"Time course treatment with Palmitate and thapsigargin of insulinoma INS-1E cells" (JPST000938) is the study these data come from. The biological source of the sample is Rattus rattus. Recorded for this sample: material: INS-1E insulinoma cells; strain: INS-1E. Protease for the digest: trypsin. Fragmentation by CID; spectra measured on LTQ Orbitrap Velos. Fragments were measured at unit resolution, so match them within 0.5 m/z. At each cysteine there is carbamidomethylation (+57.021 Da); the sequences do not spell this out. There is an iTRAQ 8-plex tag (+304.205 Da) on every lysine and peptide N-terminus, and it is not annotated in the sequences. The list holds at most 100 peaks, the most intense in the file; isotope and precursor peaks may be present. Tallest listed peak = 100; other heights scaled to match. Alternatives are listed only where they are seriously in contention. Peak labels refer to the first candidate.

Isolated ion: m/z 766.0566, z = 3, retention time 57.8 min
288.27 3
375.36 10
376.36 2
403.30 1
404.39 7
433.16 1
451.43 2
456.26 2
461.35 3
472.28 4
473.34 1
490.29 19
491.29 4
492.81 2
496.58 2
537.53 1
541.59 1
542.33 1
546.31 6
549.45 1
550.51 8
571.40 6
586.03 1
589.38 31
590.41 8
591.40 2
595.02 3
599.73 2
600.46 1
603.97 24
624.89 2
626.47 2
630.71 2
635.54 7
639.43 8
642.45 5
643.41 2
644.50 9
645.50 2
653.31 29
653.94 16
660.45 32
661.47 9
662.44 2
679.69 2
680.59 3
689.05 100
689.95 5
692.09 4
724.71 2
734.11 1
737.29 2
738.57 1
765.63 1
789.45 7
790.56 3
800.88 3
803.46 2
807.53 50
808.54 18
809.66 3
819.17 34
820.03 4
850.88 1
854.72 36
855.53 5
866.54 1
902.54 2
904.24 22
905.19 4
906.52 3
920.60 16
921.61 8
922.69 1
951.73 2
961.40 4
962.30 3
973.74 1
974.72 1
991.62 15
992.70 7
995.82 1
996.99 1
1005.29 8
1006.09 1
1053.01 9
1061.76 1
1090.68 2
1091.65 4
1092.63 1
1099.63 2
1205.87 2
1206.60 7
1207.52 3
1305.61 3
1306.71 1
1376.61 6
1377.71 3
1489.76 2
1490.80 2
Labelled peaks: b10++ (689.05), y7 (807.53), b13++ (854.72), b12++ (819.17), y6 (660.45), y5 (589.38), b9++ (653.31), b14++ (904.24), y4 (490.29), y7 isotope (808.54), y8 (920.60), y9 (991.62), y3 (375.36), b9-H2O++ (644.50), b17-H2O++ or b17-NH3++ (1053.01), y6 isotope (661.47), y5 isotope (590.41), b16++ (1005.29), y8 isotope (921.61), b1 (404.39), y9 isotope (992.70), b8 (1206.60), y7-H2O (789.45), b10 (1376.61), y5-H2O (571.40), y6-H2O (642.45), b7 (1091.65), y4 isotope (491.29), y4-H2O (472.28), b9 (1305.61), b10 isotope (1377.71), b8 isotope (1207.52), y2 (288.27), b2 (461.35), b11 (1489.76), y11 (1205.87), b11 isotope (1490.80), y10 (1090.68), y6-H2O isotope (643.41), y4-H2O isotope (473.34), b7 isotope (1092.63), b9 isotope (1306.71)
Putative peptide: VGCNP[+15.9949]NEDVAIFAVDSLR
Confidence: favoured
Observed mass: 2295.148 Da